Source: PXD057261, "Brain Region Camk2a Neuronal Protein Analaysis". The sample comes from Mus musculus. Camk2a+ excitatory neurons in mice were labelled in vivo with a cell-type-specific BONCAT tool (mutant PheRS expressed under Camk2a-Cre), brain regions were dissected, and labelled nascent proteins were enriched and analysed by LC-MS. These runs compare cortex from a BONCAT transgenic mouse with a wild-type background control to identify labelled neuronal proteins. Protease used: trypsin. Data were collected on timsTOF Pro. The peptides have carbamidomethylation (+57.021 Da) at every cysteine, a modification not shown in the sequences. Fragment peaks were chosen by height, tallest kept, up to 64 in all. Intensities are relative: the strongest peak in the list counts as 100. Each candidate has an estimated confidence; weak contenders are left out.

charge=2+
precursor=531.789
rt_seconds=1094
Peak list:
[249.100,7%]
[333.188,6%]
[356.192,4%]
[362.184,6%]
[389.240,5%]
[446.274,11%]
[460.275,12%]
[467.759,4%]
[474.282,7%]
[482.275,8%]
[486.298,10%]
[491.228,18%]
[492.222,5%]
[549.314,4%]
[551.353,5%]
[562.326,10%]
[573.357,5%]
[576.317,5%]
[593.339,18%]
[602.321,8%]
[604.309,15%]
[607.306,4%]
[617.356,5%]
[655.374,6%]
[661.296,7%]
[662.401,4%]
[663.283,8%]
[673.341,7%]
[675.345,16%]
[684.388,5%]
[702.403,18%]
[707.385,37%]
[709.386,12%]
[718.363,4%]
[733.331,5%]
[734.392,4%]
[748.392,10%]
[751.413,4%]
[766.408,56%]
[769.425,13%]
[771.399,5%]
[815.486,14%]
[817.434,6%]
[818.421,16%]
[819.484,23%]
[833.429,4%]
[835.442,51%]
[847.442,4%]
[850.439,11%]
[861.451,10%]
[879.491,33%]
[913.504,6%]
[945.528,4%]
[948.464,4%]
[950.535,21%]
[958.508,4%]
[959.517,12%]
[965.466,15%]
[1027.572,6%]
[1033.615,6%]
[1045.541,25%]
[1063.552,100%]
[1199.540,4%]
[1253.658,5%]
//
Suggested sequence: NLQNFITGR (99%)
Molecular formula: C46H75N15O14 | Share of listed intensity explained: 20% | Cleavages seen: 5 of 8 | Protein's organism: Mus musculus | Measured neutral mass: 1061.563 Da
Fragment assignments:
| m/z | ion |
|---|---|
| 333.188 | y3 |
| 446.274 | y4 |
| 593.339 | y5 |
| 707.385 | y6 |
| 835.442 | y7 |
| 356.192 | b3 |
| 576.317 | y5-17 |
| 817.434 | y7-18 |
| 818.421 | y7-17 |